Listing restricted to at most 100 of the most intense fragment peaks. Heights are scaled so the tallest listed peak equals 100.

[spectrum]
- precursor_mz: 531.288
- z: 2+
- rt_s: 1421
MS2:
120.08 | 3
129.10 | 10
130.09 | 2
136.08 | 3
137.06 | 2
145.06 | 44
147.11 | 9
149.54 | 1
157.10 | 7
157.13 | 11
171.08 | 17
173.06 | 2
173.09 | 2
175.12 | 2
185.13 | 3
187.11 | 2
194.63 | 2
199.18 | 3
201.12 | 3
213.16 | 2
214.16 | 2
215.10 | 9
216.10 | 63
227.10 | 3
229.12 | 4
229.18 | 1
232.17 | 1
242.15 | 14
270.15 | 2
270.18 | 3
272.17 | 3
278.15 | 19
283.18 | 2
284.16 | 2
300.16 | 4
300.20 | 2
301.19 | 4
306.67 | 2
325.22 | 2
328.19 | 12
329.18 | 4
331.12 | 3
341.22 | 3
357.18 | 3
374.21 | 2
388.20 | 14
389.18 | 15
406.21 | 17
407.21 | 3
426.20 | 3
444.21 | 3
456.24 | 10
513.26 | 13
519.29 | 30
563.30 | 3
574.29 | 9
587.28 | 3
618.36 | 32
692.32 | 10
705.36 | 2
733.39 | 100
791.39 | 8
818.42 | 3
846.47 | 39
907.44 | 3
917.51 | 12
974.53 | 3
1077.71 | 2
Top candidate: SGALDVLQMK
Certainty: 99%
Molecular formula: C45H80N12O15S
Theoretical neutral mass: 1060.5587 Da
Share of listed intensity explained: 79%
Observed mass: 1060.561 Da
Order not fixed by the main ion series: none
Fragment annotation:
147.11,y1
278.15,y2
406.21,y3
519.29,y4
618.36,y5
733.39,y6
846.47,y7
917.51,y8
974.53,y9
145.06,b2
216.10,b3
329.18,b4
444.21,b5
129.10,y1-H2O
130.09,y1-NH3
388.20,y3-H2O
389.18,y3-NH3
426.20,b5-H2O
301.19,a4
157.13,internal-AL-CO
185.13,internal-AL
187.11,internal-DV-CO
201.12,internal-LD-CO
213.16,internal-VL
215.10,internal-DV
229.12,internal-LD
242.15,internal-LQ
300.16,internal-ALD
328.19,internal-LDV
341.22,internal-VLQ
357.18,internal-GALD
456.24,internal-DVLQ

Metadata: Sampled organism(s): Homo sapiens. Experimental condition: run type: fraction series; strain: HEK293; material: cells; fraction: 03. Protein cleavage by trypsin. Acquired with HCD fragmentation.